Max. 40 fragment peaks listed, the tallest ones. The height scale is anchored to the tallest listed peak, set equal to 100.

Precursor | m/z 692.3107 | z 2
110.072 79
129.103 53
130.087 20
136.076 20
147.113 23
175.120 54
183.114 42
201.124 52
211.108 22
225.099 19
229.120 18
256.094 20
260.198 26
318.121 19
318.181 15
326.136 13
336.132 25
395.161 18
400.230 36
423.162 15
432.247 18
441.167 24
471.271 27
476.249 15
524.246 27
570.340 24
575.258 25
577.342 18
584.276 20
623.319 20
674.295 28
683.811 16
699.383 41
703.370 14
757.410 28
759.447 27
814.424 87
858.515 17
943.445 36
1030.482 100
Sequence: ESHSEDEVAGPAR
How sure: very strong
Mods: none; Elemental formula: C55H86N18O24; Theoretical neutral mass: 1382.6062 Da; Mass error: +0.4 ppm; Explained intensity: 49%; Cleavages seen: 8 of 12; Protein: von Willebrand factor A domain-containing protein 2 (VWA2, Q5GFL6); Observed mass: 1382.607 Da; Residues whose order the peaks leave open: E1-S2, E5-D6, G10-A12
Ions assigned: y10 1030.482 | imm(H) 110.072 | y1 175.120 | int EV-CO 201.124 | y7 699.383 | y9 943.445 | y4 400.230 | y5 471.271 | b3-H2O 336.132 | y6 570.340 | int EV-H2O 211.108 | y11^2 584.276 | int SH 225.099 | int EV 229.120 | parent-NH3^2 683.811 | b4-H2O 423.162

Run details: This sample is of Homo sapiens origin. Fragmentation by HCD.